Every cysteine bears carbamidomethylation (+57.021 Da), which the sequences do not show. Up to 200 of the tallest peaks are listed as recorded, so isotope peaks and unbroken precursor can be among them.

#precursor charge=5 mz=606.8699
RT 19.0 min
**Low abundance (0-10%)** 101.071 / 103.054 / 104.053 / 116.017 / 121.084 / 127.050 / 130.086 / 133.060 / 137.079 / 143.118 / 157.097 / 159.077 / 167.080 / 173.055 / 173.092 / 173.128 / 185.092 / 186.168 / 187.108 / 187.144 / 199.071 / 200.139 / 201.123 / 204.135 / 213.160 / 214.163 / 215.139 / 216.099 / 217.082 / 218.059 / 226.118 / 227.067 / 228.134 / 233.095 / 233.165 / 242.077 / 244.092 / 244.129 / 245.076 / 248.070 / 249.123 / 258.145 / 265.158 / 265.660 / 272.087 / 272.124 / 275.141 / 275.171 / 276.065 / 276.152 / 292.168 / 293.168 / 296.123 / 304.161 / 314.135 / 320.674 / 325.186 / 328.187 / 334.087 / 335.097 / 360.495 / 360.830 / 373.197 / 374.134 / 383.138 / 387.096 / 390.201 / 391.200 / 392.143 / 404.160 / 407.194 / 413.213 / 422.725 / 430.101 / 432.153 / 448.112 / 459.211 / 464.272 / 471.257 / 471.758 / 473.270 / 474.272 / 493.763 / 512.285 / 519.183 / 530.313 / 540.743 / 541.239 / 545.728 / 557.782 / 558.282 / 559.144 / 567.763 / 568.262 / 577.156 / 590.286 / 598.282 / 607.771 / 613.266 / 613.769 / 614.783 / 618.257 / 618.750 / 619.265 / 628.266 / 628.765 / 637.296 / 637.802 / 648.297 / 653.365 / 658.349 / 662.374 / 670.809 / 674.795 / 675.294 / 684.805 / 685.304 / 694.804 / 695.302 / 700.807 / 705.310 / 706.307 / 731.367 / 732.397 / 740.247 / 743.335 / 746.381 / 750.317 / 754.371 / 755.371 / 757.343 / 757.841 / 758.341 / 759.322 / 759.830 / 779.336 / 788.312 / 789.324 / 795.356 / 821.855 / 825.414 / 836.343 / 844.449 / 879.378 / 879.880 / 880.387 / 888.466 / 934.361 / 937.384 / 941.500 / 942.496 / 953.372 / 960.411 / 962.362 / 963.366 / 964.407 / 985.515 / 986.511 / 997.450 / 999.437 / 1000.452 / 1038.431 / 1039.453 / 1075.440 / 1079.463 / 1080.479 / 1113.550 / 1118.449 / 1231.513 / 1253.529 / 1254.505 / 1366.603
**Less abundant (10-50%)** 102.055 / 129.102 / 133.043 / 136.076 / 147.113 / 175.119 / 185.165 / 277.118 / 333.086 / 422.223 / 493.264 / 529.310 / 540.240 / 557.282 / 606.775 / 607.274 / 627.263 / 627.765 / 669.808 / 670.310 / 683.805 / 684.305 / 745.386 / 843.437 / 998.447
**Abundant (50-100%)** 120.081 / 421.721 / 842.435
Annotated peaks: imm(Q) = 101.071, imm(E) = 102.055, imm(M) = 104.053, imm(F) = 120.081, imm(F) iso1 = 121.084, imm(C(cam)) = 133.043, imm(Y) = 136.076, imm(Y) iso1 = 137.079, internal PS-CO = 157.097, internal SA = 159.077, internal PS-H2O = 167.080, internal GD = 173.055, y_1 = 175.119, internal PS = 185.092, internal SE-H2O = 199.071, internal SE = 217.082, internal CG = 218.059, internal ED-H2O = 227.067, internal KD = 244.129, internal ED = 245.076, internal DC-CO = 248.070, internal FE-CO = 249.123, internal KE = 258.145, y_4(2+) = 265.158, y_4(2+) iso1 = 265.660, internal GDV = 272.124, internal DC = 276.065, internal FE = 277.118, b_5-NH3(2+) = 296.123, y_2 = 304.161, internal PSE = 314.135, y_5-H2O(2+) = 320.674, internal DCG = 333.086, internal DCG iso1 = 334.087, y_6(2+) = 373.197, internal FED-H2O = 374.134, internal IFE = 390.201, internal FED = 392.143, y_7-NH3(2+) = 413.213, y_7(2+) = 421.721, y_7(2+) iso1 = 422.223, y_7(2+) iso2 = 422.725, internal CGDV = 432.153, internal DCGD = 448.112, y_8(2+) = 471.257, y_8(2+) iso1 = 471.758, y_4-NH3 = 512.285, y_4 = 529.310, y_4 iso1 = 530.313, y_10(2+) = 557.282, y_10(2+) iso1 = 557.782, y_10(2+) iso2 = 558.282, b_10-H2O(2+) = 618.257, b_10-NH3(2+) = 618.750, b_10(2+) = 627.263, b_10(2+) iso1 = 627.765, b_10(2+) iso2 = 628.266, b_10(2+) iso3 = 628.765, y_11(2+) = 637.296, y_11(2+) iso1 = 637.802, y_5 = 658.349, b_11-H2O(2+) = 674.795, y_17(3+) = 675.294, b_11(2+) = 683.805, b_11(2+) iso1 = 684.305, b_11(2+) iso2 = 684.805, b_11(2+) iso3 = 685.304, y_12(2+) = 694.804, y_12(2+) iso1 = 695.302, y_6 = 745.386, y_13-H2O(2+) = 750.317, b_12(2+) = 757.343, b_12(2+) iso1 = 757.841, p(4+) = 758.341, y_13(2+) = 759.322, y_13(2+) iso1 = 759.830, b_13(2+) = 821.855, y_7-NH3 = 825.414, y_7 = 842.435, y_7 iso1 = 843.437, b_14(2+) = 879.378, b_14(2+) iso1 = 879.880, y_8 = 941.500, y_8 iso1 = 942.496, y_10 = 1113.550, b_10 = 1253.529, b_11 = 1366.603
ID: (carb)-YKDSAQRDDMIFEDCGDVPSEPKER (prob. 99%)
Mods: carbamylation on the N-terminus
Monoisotopic mass: 3029.3131 Da
Explained intensity: 61%
Bonds covered: 14 of 24
Taxon: Homo sapiens
Neutral mass: 3029.313 Da
Probably co-isolated: KQEDFMTTMDANEEK [z=3] - y_1 = 147.113, b_5 = 648.297, y_6 = 705.310, b_6 = 779.336, y_7 = 836.343, b_7 = 880.387

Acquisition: Sample species: Homo sapiens. Recorded for this sample: run type: fraction series; material: post-mortem brain tissue; clinical group: dementia; fraction: ERLIC fraction 12. Cleavage enzyme: trypsin. The data were collected using HCD fragmentation.